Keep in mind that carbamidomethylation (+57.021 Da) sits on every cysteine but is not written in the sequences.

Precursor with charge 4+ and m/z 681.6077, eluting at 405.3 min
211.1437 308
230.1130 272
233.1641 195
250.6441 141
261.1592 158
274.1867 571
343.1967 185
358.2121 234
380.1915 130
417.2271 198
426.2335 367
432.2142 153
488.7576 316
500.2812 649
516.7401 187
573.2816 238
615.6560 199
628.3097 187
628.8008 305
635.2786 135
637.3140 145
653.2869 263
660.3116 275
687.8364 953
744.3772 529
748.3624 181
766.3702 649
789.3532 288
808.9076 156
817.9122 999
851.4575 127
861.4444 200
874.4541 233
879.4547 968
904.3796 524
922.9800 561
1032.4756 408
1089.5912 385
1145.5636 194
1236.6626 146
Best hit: DGTIEHLLPLFLTQLKDECPEVR, 0.99
Molecular formula: C121H195N31O38S
Theoretical neutral mass: 2722.4000 Da
Matched intensity: 95%
Observed mass: 2722.402 Da
Stretches of unproven order: D1-H6, P20-E21, V22-R23
Ion assignments: [(274.19, "y2"), (500.28, "y4"), (250.64, "y4^2"), (660.31, "y5"), (789.35, "y6"), (904.38, "y7"), (1032.48, "y8"), (516.74, "y8^2"), (1145.56, "y9"), (573.28, "y9^2"), (637.31, "y10^2"), (687.84, "y11^2"), (744.38, "y12^2"), (817.91, "y13^2"), (874.45, "y14^2"), (922.98, "y15^2"), (615.66, "y15^3"), (653.29, "b6"), (766.37, "b7"), (879.45, "b8"), (488.76, "b9^2"), (1089.59, "b10"), (1236.66, "b11"), (628.31, "y10-H2O^2"), (628.80, "y10-NH3^2"), (808.91, "y13-H2O^2"), (635.28, "b6-H2O"), (748.36, "b7-H2O"), (861.44, "b8-H2O"), (851.46, "a8"), (211.14, "int LP"), (230.11, "int TQ"), (233.16, "int LF-CO"), (261.16, "int LF"), (343.20, "int LTQ"), (358.21, "int PLF"), (380.19, "int IEH")]

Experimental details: The sample analysed here came from Trichoplax sp. H2. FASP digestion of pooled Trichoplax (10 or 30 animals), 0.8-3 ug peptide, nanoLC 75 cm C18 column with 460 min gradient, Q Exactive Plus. Sample details: material: whole animals. Protease for the digest: trypsin. Fragmentation technique: HCD.